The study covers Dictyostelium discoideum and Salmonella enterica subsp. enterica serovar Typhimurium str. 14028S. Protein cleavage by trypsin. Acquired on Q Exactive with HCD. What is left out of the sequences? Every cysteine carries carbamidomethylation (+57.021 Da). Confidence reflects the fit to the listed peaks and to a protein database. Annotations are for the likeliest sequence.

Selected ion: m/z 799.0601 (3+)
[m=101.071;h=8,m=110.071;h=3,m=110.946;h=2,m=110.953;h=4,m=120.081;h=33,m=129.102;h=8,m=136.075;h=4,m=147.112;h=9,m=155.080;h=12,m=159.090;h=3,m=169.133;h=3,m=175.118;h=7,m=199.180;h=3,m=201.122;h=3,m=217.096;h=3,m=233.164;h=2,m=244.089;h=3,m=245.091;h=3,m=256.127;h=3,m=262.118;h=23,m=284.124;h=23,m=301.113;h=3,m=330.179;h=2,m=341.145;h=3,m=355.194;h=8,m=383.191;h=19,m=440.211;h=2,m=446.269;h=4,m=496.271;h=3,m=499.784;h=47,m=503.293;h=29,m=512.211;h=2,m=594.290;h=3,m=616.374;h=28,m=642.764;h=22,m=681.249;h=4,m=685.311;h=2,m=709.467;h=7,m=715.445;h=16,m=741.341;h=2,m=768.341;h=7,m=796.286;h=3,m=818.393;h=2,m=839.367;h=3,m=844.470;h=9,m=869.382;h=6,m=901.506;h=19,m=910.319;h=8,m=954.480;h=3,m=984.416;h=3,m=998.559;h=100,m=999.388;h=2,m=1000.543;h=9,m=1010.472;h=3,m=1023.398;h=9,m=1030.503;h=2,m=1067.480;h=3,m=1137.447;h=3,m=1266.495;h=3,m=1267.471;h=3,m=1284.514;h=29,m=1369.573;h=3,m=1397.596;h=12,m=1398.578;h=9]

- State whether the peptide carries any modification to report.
  No.

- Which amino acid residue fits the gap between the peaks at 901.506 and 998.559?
  A gap of 97.053 fits proline (P), residue mass 97.053.

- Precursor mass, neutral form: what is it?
  The expression (m/z − 1.00728) × 3 evaluates to 2394.158 Da.

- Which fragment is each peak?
    175.118 y1 +R
  446.269 y4 +SAL
  503.293 y5 +G
  616.374 y6 +I
  715.445 y7 +V
  901.506 y9 +GE
  998.559 y10 +P
  499.784 y10++
  262.118 b2 +FN
  869.382 b7
  984.416 b8 +D
  1284.514 b12
  642.764 b12++
  1397.596 b13 +I
  245.091 b2-NH3
  512.211 b9-H2O++
  1266.495 b12-H2O
  155.080 int. PG
  284.124 int. PGE
  301.113 int. QDG
  383.191 int. DIPG
  496.271 int. PGEVI
  101.071 imm. Q
  110.071 imm. H
  120.081 imm. F

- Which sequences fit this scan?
  FNINDHQDGGADIPGEVIGSALR (prob. 99%)

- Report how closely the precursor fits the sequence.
  Against the calculated m/z of 799.0594, the error is +0.9 ppm.

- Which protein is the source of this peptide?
  J domain-containing protein (dnajc13, Q54LZ3, Dictyostelium discoideum), residues 1602 to 1624.